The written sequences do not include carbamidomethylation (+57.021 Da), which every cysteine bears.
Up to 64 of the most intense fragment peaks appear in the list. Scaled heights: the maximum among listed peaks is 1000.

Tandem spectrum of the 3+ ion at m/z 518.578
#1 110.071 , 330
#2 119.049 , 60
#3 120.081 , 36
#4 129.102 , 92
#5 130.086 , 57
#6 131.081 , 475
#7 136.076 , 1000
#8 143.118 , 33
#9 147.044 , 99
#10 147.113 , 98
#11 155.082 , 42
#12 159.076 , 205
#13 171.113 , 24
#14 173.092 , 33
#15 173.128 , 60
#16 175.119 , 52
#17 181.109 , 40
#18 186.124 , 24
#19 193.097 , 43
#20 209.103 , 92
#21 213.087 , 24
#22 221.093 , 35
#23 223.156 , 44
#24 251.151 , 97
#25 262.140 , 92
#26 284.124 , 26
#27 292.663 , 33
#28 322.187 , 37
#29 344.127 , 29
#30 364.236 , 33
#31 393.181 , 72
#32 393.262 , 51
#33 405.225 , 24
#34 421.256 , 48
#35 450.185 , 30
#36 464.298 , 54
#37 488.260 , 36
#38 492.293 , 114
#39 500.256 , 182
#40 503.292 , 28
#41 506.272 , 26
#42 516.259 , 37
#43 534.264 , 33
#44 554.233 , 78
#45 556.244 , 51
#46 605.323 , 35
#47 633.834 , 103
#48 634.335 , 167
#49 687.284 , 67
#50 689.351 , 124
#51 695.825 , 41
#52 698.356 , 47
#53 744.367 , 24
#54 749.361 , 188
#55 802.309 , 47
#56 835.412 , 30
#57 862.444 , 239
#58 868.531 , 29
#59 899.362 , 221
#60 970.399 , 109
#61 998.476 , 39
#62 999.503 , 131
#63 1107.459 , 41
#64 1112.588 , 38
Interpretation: YGLLHAPDMYMDK
Certainty: secure, 99%
PTMs: none | Chemical formula: C70H104N16O20S2 | Theoretical neutral mass: 1552.7054 Da | Matched intensity: 52% | Species: Dehalobacter restrictus | Stretches of unproven order: none
Fragment ions: 110.071 (imm(H)), 129.102 (y1-H2O), 130.086 (y1-NH3), 136.076 (imm(Y)), 143.118 (GL-CO internal), 147.113 (y1), 171.113 (GL internal), 181.109 (HA-CO internal), 193.097 (a2), 209.103 (HA internal), 213.087 (PD internal), 221.093 (b2), 223.156 (LH-CO internal), 251.151 (LH internal), 262.140 (y2), 284.124 (APD internal), 292.663 (b5(2+)), 322.187 (LHA internal), 344.127 (PDM internal), 364.236 (LLH internal), 393.181 (y3), 421.256 (GLLH internal), 450.185 (y7(2+)), 554.233 (y9(2+)), 556.244 (y4), 687.284 (y5), 695.825 (y12(2+)), 802.309 (y6), 899.362 (y7), 970.399 (y8), 998.476 (b9), 1107.459 (y9)

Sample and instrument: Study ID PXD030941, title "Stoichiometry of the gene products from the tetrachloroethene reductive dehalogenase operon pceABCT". Organism of origin: Dehalobacter restrictus. Protease used: trypsin. These are HCD spectra acquired on Orbitrap Exploris 480.